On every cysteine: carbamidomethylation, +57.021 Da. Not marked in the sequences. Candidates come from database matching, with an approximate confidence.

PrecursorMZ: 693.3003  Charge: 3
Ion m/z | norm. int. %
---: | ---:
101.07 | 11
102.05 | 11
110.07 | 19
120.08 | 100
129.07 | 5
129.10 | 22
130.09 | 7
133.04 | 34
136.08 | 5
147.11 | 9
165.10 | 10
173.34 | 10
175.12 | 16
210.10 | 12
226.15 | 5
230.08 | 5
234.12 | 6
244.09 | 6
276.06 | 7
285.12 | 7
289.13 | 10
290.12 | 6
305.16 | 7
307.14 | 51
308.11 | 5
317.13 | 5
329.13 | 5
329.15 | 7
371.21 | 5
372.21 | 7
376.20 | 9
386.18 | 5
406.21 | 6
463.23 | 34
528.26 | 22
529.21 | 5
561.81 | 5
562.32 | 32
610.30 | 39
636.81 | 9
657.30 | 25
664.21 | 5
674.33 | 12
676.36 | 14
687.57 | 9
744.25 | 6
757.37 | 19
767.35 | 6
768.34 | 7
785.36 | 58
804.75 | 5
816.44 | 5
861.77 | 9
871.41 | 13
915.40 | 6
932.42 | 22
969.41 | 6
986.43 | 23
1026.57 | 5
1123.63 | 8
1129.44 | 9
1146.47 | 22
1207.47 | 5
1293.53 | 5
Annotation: Imm-Q (101.07); Imm-E (102.05); Imm-F (120.08); y1-H2O+ (129.10); y1-NH3+ (130.09); Imm-C(cam) (133.04); y1+ (147.11); b2+ (226.15); int(DN) (230.08); int(CD) (276.06); y2-H2O+ (289.13); y2-NH3+ (290.12); y2+ (307.14); int(FC) (308.11); int(GVC) (317.13); int(PCA) (329.13); b6++ (329.15); b3+ (386.18); y3+ (406.21); y4+ (463.23); b5+ (528.26); int(PCAAE) (529.21); y5+ (610.30); b6+ (657.30); y6+ (757.37); b7-H2O+ (767.35); b7-NH3+ (768.34); b7+ (785.36); y7+ (871.41); b8-NH3+ (915.40); b8+ (932.42); y8-NH3+ (969.41); y8+ (986.43); y9-NH3+ (1129.44); y9+ (1146.47); b10+ (1207.47); y10+ (1293.53)
Proposed peptides:
#1 KPCAAEQFCDNFFGVCK (0.99)
Modifications: only the fixed ones | Molecular formula: C90H132N24O27S3 | Bond coverage: 14 of 16 | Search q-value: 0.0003 | Observed mass: 2076.879 Da | Order not fixed by the main ion series: K1-P2

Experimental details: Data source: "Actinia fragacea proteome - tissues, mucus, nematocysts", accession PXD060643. Sample source (organism): Actinia fragacea. Experimental condition: extract: SDT buffer protein extract, trypsin digest. Proteolysis was carried out with trypsin. The measurements used Q Exactive HF as the mass spectrometer and HCD for fragmentation.